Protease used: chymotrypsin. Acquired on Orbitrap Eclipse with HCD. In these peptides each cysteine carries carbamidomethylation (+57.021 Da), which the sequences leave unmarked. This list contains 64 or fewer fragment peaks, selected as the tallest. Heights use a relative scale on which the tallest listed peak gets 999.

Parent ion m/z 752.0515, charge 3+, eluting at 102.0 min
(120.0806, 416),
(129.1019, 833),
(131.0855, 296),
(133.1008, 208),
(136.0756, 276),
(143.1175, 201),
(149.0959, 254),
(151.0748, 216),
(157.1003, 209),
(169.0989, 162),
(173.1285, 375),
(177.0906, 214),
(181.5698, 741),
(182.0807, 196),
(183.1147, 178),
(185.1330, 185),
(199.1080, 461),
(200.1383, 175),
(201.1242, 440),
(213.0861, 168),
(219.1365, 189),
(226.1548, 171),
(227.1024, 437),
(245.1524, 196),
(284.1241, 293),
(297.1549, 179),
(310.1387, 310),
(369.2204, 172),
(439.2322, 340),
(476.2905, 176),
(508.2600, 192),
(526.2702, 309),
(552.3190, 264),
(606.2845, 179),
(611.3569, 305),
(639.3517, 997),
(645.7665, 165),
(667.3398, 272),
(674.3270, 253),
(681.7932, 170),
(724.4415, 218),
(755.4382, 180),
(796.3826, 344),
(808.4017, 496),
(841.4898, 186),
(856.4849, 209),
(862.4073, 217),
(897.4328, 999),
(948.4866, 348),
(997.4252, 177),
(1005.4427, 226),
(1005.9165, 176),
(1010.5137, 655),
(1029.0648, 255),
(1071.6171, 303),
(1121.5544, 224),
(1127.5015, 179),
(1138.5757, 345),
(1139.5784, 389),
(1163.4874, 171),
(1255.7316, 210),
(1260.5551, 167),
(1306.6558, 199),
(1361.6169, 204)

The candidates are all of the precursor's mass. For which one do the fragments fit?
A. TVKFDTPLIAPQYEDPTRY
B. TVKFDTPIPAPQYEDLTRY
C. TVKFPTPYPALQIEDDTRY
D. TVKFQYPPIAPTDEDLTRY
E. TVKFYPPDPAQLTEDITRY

E: TVKFYPPDPAQLTEDITRY.

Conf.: 0.99
Peak assignments: 182.0807 y1, 439.2322 y3, 552.3190 y4, 667.3398 y5, 796.3826 y6, 897.4328 y7, 1010.5137 y8, 1138.5757 y9, 1306.6558 y11, 808.4017 y14(2+), 201.1242 b2, 476.2905 b4, 639.3517 b5, 948.4866 b8, 1121.5544 y9-NH3, 183.1147 b2-H2O, 173.1285 a2, 611.3569 a5, 284.1241 internal-DPA, 297.1549 internal-PAQ, 310.1387 internal-PPD, 120.0806 Imm-F, 136.0756 Imm-Y, 1139.5784 y9 isotope